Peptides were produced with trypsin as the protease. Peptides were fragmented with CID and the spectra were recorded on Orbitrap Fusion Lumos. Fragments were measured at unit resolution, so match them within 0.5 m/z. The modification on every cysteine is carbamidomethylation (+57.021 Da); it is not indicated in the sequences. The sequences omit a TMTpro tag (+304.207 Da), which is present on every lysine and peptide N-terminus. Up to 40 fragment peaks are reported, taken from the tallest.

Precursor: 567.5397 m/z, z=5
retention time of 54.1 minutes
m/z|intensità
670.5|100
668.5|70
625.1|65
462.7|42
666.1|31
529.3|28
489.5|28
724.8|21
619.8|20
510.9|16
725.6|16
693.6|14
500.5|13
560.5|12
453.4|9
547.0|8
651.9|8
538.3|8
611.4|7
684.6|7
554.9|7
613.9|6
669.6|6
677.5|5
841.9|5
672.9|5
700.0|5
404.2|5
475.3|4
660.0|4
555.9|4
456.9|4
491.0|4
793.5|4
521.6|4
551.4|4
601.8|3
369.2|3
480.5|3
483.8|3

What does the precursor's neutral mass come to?
2832.662 Da, from (m/z − 1.00728) × 5.

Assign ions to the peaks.
y5++	489.5
y6++	547.0
y8++	668.5
y9++	724.8
y10++	793.5
y10+++	529.3
b4++	510.9
b6++	625.1
b7++	693.6
b8+++	500.5
b11+++	619.8

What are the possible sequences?
KVLAIDHLNEDQLREK
Confidence in the match: 99%
Next best: none in contention

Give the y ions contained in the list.
y5, y6, y8, y9 and y10.

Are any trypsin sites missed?
The chain stayed uncut after K1 and R14, which makes 2.

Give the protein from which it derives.
Troponin T, cardiac muscle (TNNT2, P45379), residues 227 to 242.

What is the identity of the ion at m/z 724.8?
Peak at m/z 724.8, assigned y9++: the last 9 residues (LNEDQLREK), charge 2+.